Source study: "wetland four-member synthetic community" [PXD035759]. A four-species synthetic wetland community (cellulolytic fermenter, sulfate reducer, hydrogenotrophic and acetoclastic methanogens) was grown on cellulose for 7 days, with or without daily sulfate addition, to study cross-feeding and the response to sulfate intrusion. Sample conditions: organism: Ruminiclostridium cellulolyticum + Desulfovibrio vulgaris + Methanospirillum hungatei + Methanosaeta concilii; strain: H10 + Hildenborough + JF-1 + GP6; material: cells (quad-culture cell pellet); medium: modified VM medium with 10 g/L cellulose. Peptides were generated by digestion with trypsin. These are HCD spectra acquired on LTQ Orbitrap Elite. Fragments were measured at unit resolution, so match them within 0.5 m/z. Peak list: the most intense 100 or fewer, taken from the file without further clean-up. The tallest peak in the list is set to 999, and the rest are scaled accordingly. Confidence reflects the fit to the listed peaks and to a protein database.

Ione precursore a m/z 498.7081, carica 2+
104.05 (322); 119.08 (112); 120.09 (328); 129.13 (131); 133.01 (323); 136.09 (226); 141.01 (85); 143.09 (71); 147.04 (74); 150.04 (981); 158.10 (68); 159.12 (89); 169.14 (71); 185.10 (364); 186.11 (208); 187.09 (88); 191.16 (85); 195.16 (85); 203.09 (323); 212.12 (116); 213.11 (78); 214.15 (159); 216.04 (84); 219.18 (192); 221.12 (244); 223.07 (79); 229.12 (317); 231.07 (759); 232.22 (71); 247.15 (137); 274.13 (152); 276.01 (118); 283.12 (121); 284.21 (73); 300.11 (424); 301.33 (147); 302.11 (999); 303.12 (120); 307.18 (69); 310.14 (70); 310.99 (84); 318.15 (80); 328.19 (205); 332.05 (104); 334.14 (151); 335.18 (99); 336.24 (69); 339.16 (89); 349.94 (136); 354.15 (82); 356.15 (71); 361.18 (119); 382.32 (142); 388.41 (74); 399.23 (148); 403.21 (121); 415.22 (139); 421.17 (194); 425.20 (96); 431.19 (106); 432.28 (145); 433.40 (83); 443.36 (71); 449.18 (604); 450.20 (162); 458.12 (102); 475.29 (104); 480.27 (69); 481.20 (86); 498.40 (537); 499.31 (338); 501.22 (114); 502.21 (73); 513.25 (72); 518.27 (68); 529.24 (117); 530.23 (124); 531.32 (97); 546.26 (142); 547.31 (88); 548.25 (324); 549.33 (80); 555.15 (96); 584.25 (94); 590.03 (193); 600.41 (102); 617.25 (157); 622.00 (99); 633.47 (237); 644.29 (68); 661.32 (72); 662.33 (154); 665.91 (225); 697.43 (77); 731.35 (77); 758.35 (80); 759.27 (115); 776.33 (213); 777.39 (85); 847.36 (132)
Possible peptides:
1. DDAFVNNAM - near certain, 99%
Theoretical neutral mass: 995.4018 Da; Precursor error: -0.2 ppm; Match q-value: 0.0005; Cleavage: one end was not made by the enzyme
Peak annotations: y1 = 150.04 | y2 = 221.12 | y3 = 335.18 | y4 = 449.18 | y5 = 548.25 | b2 = 231.07 | b3 = 302.11 | b6 = 662.33 | b7 = 776.33 | b8 = 847.36 | y3-NH3 = 318.15 | b4-H2O = 431.19 | b5-H2O = 530.23 | b6-H2O = 644.29 | b7-H2O = 758.35 | b7-NH3 = 759.27 | a2 = 203.09 | a3 = 274.13 | M immonium = 104.05 | F immonium = 120.09 | y4+i = 450.20 | y5+i = 549.33 | b7+i = 777.39